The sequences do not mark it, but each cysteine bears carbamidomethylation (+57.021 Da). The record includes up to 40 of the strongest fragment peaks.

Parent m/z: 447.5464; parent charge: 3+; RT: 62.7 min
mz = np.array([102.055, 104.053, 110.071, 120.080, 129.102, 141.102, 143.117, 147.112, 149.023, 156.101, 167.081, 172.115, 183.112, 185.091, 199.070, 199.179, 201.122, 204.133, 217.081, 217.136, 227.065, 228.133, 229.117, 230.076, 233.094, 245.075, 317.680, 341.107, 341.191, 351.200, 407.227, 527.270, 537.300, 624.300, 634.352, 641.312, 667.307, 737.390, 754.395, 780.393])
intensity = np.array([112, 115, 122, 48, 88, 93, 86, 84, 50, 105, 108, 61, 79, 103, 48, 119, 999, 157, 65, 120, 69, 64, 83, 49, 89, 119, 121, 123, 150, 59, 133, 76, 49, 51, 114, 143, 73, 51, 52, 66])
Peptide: DIEDNLNWHGK 0.99
Modifications: none; Mass error: +1.3 ppm; Share of listed intensity explained: 54%; Cleavages seen: 7 of 10; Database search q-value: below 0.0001; From protein: Transketolase (TKTL2, A0A671USA3); Position in protein: 258-268; Observed mass: 1339.617 Da; Stretches of unproven order: D1-I2, E3-N5
Assignments: immonium E = 102.055; immonium H = 110.071; y1-H2O = 129.102; y1 = 147.112; a2 = 201.122; y2 = 204.133; internal-ED-CO = 217.081; internal-ED-H2O = 227.065; internal-NL = 228.133; b2 = 229.117; internal-DN = 230.076; internal-ED = 245.075; y3 = 341.191; y4 = 527.270; y5 = 641.312; y6 = 754.395

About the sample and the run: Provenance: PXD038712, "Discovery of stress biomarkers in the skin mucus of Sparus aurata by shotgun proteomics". Taxon: Sparus aurata. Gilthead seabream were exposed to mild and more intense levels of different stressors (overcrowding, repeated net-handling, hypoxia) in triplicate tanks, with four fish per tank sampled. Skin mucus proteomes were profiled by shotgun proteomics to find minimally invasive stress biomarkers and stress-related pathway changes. Conditions of this sample: material: skin mucus; treatment: hypoxia. The digesting enzyme was trypsin. These spectra were measured on Q Exactive.